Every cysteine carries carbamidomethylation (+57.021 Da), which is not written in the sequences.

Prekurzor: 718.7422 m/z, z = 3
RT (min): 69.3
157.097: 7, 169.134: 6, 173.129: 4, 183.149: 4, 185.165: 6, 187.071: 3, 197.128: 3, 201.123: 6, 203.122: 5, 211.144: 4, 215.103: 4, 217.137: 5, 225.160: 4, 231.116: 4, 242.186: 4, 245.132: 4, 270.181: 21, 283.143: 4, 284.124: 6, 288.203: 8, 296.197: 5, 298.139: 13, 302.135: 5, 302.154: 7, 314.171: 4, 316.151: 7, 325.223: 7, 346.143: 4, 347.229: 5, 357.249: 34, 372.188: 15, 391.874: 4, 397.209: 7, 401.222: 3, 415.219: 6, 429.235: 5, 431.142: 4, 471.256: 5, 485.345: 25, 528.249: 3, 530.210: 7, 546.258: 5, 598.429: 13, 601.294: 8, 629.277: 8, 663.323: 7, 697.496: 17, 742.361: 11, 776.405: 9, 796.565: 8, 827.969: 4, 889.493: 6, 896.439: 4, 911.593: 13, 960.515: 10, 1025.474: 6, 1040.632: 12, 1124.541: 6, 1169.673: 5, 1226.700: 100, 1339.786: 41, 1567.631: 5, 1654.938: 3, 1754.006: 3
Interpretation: VGLMVDSLIGEEDVVIKPLK
P(correct): 0.99
Formula: C97H168N22O30S
Error: +1.4 ppm
Intensity explained: 71%
Bond coverage: 14 of 19
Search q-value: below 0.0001
Precursor neutral mass: 2153.205 Da
Assigned peaks: 157.10 [b2], 173.13 [internal SL-CO], 183.15 [internal PL-CO], 187.07 [internal GE], 201.12 [internal SL], 203.12 [internal MV-CO], 211.14 [internal PL], 215.10 [internal VD], 217.14 [internal LM-CO], 231.12 [internal MV], 242.19 [a3], 245.13 [internal LM], 270.18 [b3], 284.12 [internal VDS-H2O], 298.14 [internal DSL-H2O], 302.14 [internal VDS], 302.15 [internal GLM], 314.17 [internal DVV], 316.15 [internal DSL], 346.14 [internal MVD], 357.25 [y3], 401.22 [b4], 415.22 [internal VDSL], 429.24 [internal DSLI], 431.14 [internal GEED], 485.35 [y4], 598.43 [y5], 697.50 [y6], 796.57 [y7], 827.97 [y15²⁺], 911.59 [y8], 1040.63 [y9], 1169.67 [y10], 1226.70 [y11], 1339.79 [y12], 1654.94 [y15], 1754.01 [y16]

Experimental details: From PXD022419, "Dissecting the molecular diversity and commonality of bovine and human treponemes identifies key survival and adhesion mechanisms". Sample details: organism: Treponema phagedenis; material: cell pellet. The digesting enzyme was trypsin. Instrument used: Q Exactive.